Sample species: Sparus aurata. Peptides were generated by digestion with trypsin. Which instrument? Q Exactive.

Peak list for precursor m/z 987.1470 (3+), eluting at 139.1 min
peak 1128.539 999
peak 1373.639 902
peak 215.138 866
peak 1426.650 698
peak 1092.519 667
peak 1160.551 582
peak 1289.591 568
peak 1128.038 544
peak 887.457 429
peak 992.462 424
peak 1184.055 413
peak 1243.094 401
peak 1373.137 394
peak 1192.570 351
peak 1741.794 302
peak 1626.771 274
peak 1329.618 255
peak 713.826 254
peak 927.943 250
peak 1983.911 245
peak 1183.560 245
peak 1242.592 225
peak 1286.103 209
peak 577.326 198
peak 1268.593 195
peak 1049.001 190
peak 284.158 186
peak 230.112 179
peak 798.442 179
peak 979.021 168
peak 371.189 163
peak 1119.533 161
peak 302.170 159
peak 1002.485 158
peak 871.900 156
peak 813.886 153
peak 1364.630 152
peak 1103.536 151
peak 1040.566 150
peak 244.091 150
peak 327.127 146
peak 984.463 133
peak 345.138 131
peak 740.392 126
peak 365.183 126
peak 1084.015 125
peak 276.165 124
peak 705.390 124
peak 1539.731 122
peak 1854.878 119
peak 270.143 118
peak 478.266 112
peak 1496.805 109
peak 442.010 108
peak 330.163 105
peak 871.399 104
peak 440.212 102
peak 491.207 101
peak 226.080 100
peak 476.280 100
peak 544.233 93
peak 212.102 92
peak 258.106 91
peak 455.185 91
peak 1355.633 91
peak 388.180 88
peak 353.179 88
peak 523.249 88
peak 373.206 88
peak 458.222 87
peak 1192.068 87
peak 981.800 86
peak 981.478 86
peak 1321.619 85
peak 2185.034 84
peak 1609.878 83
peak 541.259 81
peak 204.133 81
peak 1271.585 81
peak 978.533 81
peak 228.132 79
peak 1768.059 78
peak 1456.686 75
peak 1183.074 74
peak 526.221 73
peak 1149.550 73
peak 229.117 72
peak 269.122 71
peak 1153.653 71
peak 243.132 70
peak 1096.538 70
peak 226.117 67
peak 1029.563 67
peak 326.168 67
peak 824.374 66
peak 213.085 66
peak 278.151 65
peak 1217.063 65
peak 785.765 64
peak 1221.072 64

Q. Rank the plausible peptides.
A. TLSSSTQASIEIDSLHEGTDFYTSITR (prob. 99%)

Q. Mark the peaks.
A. int(TQ-18) 212.102, b2 215.138, int(ID) 229.117, int(TQ) 230.112, int(IE) 243.132, y2 276.165, b3-18 284.158, b3 302.170, int(SIE) 330.163, b4-18 371.189, int(STQA) 388.180, b5-18 458.222, y4 476.280, y5 577.326, y12^2 713.826, y6 740.392, y14^2 813.886, y15^2 871.399, y15^2 M+1 871.900, y7 887.457, y16^2 927.943, y8-18 984.463, y17^2 992.462, y8 1002.485, y18^2 1049.001, y19-17^2 1084.015, y19^2 1092.519, y9 1103.536, y20-17^2 1119.533, y20^2 1128.038, y20^2 M+1 1128.539, y10 1160.551, y21-17^2 1183.560, y21-17^2 M+1 1184.055, y21^2 1192.068, y22^2 1242.592, y22^2 M+1 1243.094, y11-18 1271.585, y11 1289.591, y24^2 1329.618, y25-17^2 1364.630, y25^2 1373.137, y25^2 M+1 1373.639, y12 1426.650, y13 1539.731, y14 1626.771, y15 1741.794, y16 1854.878, y17 1983.911

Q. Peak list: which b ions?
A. b2 and b3.